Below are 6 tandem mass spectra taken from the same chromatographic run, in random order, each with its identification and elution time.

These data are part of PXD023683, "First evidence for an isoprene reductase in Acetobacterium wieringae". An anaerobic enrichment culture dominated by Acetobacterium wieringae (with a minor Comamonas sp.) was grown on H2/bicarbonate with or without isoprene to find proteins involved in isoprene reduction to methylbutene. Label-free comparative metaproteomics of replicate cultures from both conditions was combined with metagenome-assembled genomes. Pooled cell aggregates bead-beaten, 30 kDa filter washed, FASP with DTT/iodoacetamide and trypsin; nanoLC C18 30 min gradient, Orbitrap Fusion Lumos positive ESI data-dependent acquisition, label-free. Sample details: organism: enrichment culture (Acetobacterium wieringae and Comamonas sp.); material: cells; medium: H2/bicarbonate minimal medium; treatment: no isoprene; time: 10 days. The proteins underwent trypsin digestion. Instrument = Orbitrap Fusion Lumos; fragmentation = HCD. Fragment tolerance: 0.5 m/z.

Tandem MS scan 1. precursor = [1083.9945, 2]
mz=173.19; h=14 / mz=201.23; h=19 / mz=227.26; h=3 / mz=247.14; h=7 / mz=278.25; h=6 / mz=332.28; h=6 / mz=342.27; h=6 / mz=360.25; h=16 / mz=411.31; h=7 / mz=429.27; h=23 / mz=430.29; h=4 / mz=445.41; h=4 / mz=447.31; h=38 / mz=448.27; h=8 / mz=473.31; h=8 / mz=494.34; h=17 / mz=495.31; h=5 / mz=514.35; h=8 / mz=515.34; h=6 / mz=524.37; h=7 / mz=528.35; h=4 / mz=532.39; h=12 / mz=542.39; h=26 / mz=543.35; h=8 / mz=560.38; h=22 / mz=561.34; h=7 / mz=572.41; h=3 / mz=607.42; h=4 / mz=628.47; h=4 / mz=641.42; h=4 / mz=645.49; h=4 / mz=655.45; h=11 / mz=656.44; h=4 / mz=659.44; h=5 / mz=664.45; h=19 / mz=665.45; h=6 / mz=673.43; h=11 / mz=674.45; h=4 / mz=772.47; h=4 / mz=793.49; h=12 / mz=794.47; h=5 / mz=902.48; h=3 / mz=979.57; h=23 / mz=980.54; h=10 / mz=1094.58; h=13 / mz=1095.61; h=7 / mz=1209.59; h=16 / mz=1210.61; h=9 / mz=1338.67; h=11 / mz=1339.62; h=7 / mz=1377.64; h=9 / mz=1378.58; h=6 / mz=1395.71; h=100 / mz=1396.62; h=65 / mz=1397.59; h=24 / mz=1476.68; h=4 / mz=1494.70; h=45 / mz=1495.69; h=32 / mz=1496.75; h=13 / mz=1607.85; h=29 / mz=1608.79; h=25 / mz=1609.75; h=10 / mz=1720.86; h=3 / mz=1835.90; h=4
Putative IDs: {"SIMDILVGEDDGEEGLSEMK": "firm, 99%"}
Peak assignments: 173.19 -> a2, 201.23 -> b2, 278.25 -> y2, 332.28 -> b3, 429.27 -> b4-H2O, 447.31 -> b4, 448.27 -> b4 M+1, 494.34 -> y4, 495.31 -> y4 M+1, 532.39 -> a5, 542.39 -> b5-H2O, 560.38 -> b5, 561.34 -> b5 M+1, 607.42 -> y5, 645.49 -> a6, 655.45 -> b6-H2O, 664.45 -> y6, 665.45 -> y6 M+1, 673.43 -> b6, 674.45 -> b6 M+1, 772.47 -> b7, 793.49 -> y7, 794.47 -> y7 M+1, 979.57 -> y9, 980.54 -> y9 M+1, 1094.58 -> y10, 1095.61 -> y10 M+1, 1209.59 -> y11, 1210.61 -> y11 M+1, 1338.67 -> y12, 1339.62 -> y12 M+1, 1377.64 -> y13-H2O, 1395.71 -> y13, 1396.62 -> y13 M+1, 1476.68 -> y14-H2O, 1494.70 -> y14, 1495.69 -> y14 M+1, 1607.85 -> y15, 1608.79 -> y15 M+1, 1720.86 -> y16, 1835.90 -> y17
Retention time: 41.2 min

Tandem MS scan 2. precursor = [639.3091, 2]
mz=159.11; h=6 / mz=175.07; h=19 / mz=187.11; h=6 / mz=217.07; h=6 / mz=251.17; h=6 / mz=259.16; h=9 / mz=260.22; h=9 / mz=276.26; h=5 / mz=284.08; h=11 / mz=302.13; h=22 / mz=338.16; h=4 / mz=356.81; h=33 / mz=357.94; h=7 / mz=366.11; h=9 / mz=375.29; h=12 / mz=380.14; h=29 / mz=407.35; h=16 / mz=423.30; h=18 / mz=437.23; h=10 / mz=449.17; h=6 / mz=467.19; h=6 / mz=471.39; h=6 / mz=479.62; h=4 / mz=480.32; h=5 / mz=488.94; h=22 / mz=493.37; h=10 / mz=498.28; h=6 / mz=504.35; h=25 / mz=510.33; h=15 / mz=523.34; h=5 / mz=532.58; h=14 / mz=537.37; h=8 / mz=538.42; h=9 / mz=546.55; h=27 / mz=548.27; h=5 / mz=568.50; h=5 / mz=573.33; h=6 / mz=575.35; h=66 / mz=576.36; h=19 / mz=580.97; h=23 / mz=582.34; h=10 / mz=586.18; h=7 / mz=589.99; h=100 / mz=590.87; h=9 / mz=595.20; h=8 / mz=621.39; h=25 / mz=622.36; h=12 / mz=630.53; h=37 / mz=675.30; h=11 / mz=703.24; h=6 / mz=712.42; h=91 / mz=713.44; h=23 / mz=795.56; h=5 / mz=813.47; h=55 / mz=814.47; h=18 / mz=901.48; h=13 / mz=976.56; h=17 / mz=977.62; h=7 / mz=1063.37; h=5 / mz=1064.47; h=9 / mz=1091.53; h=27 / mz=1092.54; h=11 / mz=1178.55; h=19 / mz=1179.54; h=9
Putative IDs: {"VSDYTHAEVTR": "firm, 99%"}
Peak assignments: 159.11 -> a2, 175.07 -> y1, 187.11 -> b2, 259.16 -> y2-NH3, 276.26 -> y2, 284.08 -> b3-H2O, 302.13 -> b3, 356.81 -> y6^2, 375.29 -> y3, 407.35 -> y7^2, 437.23 -> a4, 488.94 -> y8^2, 504.35 -> y4, 546.55 -> y9^2, 548.27 -> b5-H2O, 575.35 -> y5, 576.36 -> y5 M+1, 580.97 -> y10-H2O^2, 589.99 -> y10^2, 630.53 -> parent-H2O^2, 675.30 -> a6, 703.24 -> b6, 712.42 -> y6, 713.44 -> y6 M+1, 795.56 -> y7-H2O, 813.47 -> y7, 814.47 -> y7 M+1, 976.56 -> y8, 977.62 -> y8 M+1, 1091.53 -> y9, 1092.54 -> y9 M+1, 1178.55 -> y10, 1179.54 -> y10 M+1
Retention time: 23.3 min

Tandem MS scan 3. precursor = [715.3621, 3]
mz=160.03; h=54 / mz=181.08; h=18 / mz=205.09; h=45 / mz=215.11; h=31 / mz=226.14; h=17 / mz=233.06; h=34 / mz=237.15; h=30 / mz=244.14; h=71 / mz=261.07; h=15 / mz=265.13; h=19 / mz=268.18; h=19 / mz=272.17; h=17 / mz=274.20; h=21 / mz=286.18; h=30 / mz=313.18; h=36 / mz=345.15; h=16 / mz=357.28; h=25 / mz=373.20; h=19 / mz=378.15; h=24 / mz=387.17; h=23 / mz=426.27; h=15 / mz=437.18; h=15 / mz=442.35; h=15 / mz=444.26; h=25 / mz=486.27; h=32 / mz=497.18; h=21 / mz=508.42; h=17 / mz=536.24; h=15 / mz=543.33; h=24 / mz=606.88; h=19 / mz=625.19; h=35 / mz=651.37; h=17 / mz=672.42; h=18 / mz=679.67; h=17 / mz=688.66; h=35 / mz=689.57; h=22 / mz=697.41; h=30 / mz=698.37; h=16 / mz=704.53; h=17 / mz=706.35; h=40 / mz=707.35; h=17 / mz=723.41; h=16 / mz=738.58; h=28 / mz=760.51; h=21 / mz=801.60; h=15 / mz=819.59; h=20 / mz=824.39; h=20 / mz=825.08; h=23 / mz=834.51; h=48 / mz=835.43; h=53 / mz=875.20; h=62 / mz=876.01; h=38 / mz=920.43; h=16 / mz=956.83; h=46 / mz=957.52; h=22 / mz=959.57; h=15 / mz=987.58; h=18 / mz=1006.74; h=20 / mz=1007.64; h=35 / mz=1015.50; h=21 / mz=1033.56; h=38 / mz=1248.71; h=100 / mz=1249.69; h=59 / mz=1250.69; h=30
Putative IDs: {"MTYTGDVKPGQFFEVSLPK": "firm, 99%"}
Peak assignments: 205.09 -> a2, 215.11 -> b2-H2O, 226.14 -> y2-H2O, 233.06 -> b2, 244.14 -> y2, 272.17 -> y5^2, 357.28 -> y3, 378.15 -> b3-H2O, 426.27 -> y4-H2O, 444.26 -> y4, 497.18 -> b4 or b9^2, 536.24 -> b5-H2O, 543.33 -> y5, 625.19 -> y11^2, 672.42 -> y6, 688.66 -> y12^2, 738.58 -> y13^2, 801.60 -> b14^2, 819.59 -> y7, 824.39 -> y15^2, 875.20 -> y16^2, 956.83 -> y17^2, 1248.71 -> y11, 1249.69 -> y11 M+1
Retention time: 37.1 min

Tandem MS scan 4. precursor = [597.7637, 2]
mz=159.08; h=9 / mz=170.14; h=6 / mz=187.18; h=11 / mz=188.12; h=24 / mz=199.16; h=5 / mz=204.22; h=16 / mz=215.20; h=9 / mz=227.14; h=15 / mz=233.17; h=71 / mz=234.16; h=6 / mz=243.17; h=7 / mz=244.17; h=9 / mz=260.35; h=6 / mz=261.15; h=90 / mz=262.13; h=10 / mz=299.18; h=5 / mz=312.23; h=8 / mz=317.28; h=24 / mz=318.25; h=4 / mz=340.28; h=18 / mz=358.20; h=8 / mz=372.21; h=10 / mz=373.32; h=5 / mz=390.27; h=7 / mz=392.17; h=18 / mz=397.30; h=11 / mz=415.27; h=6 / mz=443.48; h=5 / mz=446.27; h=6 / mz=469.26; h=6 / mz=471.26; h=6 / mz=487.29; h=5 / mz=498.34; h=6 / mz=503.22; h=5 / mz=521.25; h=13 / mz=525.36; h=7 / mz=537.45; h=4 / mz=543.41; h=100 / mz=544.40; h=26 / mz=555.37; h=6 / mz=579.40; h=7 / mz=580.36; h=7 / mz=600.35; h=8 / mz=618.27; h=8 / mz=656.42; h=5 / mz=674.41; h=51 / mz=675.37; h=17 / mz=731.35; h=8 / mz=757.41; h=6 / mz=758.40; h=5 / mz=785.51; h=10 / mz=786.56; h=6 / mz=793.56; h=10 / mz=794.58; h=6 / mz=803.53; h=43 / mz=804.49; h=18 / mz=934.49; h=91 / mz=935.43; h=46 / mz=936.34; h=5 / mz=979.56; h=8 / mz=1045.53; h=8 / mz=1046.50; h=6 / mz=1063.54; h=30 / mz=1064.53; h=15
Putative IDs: {"MEMEMPEIGK": "firm, 99%"}
Peak assignments: 187.18 -> y2-NH3, 204.22 -> y2, 233.17 -> a2, 243.17 -> b2-H2O, 244.17 -> b2-NH3, 261.15 -> b2, 299.18 -> y3-H2O, 317.28 -> y3, 392.17 -> b3, 446.27 -> y4, 503.22 -> b4-H2O, 521.25 -> b4, 525.36 -> y5-H2O, 543.41 -> y5, 544.40 -> y5 M+1, 656.42 -> y6-H2O, 674.41 -> y6, 675.37 -> y6 M+1, 731.35 -> b6-H2O, 785.51 -> y7-H2O, 786.56 -> y7-H2O M+1, 803.53 -> y7, 804.49 -> y7 M+1, 934.49 -> y8, 935.43 -> y8 M+1, 1045.53 -> y9-H2O, 1063.54 -> y9, 1064.53 -> y9 M+1
Retention time: 33.5 min

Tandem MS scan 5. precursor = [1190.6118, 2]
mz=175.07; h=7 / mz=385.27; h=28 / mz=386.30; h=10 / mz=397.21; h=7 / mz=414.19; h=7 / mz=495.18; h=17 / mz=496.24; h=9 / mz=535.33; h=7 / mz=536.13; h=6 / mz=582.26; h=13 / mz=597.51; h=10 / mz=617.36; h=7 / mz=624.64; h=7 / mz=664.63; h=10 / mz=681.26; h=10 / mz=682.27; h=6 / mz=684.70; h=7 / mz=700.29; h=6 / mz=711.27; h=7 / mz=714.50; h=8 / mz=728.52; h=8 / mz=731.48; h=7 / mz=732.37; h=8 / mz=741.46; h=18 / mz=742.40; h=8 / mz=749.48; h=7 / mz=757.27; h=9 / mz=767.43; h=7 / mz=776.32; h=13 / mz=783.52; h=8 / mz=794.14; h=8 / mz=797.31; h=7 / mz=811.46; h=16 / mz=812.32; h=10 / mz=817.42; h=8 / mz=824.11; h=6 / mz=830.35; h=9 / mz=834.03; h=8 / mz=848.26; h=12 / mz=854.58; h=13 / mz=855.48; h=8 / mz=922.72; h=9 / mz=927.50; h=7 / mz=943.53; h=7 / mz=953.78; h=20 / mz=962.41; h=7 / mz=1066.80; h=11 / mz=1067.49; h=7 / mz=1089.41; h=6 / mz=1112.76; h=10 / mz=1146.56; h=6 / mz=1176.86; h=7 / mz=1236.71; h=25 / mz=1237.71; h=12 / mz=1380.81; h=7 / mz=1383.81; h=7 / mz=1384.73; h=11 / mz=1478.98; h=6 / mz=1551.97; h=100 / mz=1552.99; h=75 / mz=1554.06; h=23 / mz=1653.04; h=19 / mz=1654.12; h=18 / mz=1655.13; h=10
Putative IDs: {"EGPNDSQTPAFGLLVLGSPDPLR": "firm, 99%"}
Peak assignments: 175.07 -> y1, 385.27 -> y3, 386.30 -> y3 M+1, 495.18 -> b5-H2O, 582.26 -> b6-H2O, 597.51 -> y5, 684.70 -> y6, 700.29 -> a7, 711.27 -> b7-NH3, 728.52 -> b7, 741.46 -> y7, 742.40 -> y7 M+1, 811.46 -> b8-H2O, 854.58 -> y8, 855.48 -> y8 M+1, 953.78 -> y9, 1066.80 -> y10, 1236.71 -> y12, 1237.71 -> y12 M+1, 1383.81 -> y13, 1551.97 -> y15, 1552.99 -> y15 M+1, 1653.04 -> y16, 1654.12 -> y16 M+1
Retention time: 43.3 min

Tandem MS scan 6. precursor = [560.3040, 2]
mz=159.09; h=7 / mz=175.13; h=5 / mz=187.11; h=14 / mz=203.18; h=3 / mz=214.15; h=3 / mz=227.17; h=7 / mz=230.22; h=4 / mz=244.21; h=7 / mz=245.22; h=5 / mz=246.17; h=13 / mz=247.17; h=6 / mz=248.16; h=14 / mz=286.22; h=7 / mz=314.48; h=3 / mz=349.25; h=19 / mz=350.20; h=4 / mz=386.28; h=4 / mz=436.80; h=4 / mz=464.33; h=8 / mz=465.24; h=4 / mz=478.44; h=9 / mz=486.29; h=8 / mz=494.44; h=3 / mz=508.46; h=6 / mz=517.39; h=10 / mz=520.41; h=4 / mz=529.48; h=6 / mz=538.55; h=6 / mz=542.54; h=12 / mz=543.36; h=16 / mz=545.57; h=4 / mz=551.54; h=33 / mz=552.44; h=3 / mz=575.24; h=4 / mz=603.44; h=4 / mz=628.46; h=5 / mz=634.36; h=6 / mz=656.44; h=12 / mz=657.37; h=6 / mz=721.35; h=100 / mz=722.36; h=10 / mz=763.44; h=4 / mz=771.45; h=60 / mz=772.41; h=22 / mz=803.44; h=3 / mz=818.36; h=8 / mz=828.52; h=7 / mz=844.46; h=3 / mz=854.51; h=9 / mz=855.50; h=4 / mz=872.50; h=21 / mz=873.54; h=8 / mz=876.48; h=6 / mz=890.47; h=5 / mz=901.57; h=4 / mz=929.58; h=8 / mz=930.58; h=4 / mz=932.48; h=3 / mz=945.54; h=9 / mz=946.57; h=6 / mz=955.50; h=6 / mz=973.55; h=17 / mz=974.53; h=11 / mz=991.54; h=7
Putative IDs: {"SRIEGIDTTK": "firm, 99%"}
Peak assignments: 227.17 -> b2-NH3, 230.22 -> y2-H2O, 244.21 -> b2, 248.16 -> y2, 349.25 -> y3, 350.20 -> y3 M+1, 464.33 -> y4, 486.29 -> b4, 543.36 -> b5, 551.54 -> parent-H2O^2, 628.46 -> a6, 634.36 -> y6, 656.44 -> b6, 657.37 -> b6 M+1, 763.44 -> y7, 771.45 -> b7, 772.41 -> b7 M+1, 844.46 -> a8, 854.51 -> b8-H2O, 872.50 -> b8, 873.54 -> b8 M+1, 876.48 -> y8, 945.54 -> a9, 955.50 -> b9-H2O, 973.55 -> b9, 974.53 -> b9 M+1
Retention time: 24.1 min